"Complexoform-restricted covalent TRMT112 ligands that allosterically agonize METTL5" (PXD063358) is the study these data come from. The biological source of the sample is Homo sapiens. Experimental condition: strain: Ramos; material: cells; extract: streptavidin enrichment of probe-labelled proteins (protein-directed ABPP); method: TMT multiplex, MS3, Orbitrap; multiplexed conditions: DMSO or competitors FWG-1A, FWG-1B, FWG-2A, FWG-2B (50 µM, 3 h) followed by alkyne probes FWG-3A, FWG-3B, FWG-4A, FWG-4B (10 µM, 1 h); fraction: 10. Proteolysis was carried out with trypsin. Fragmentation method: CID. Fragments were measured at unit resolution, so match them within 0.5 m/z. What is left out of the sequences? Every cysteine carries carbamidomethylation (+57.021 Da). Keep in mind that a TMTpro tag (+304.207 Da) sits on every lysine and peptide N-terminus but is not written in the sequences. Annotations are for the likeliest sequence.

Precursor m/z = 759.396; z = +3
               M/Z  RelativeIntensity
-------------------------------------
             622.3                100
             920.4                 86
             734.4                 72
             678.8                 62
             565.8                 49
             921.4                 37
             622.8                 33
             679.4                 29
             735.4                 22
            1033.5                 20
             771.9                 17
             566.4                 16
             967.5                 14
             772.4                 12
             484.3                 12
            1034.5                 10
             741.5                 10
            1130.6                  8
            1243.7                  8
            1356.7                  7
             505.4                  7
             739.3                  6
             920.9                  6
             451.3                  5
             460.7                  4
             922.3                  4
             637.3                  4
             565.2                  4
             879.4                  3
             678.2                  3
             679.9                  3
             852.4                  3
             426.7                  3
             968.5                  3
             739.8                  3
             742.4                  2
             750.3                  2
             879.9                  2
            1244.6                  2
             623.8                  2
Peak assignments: 451.3 [y3 +FER]; 637.3 [y4 +W]; 734.4 [y5 +P]; 920.4 [y6 +W]; 460.7 [y6++]; 1033.5 [y7 +I]; 505.4 [b2 +SI]; 739.3 [b4 +SM(ox)]; 852.4 [b5 +I]; 426.7 [b5++]; 967.5 [b6 +D]; 484.3 [b6++]; 1130.6 [b7 +Y]; 565.8 [b7++]; 1243.7 [b8 +L]; 622.3 [b8++]; 1356.7 [b9 +I]; 678.8 [b9++]; 771.9 [b10++ +W]; 735.4 [y5 isotope]; 968.5 [b6 isotope]; 1034.5 [y7 isotope]; 1244.6 [b8 isotope]
Best hit: SISM(ox)IDYLIWPWFER (confidence 99%)
Mods: oxidation on M4
Formula: C103[13C]7H159N21[15N]2O27S
Monoisotopic mass: 2275.1672 Da
Matched intensity: 75%
Protein's organism: Homo sapiens
Stretches of unproven order: S1-I2, S3-M4, F13-R15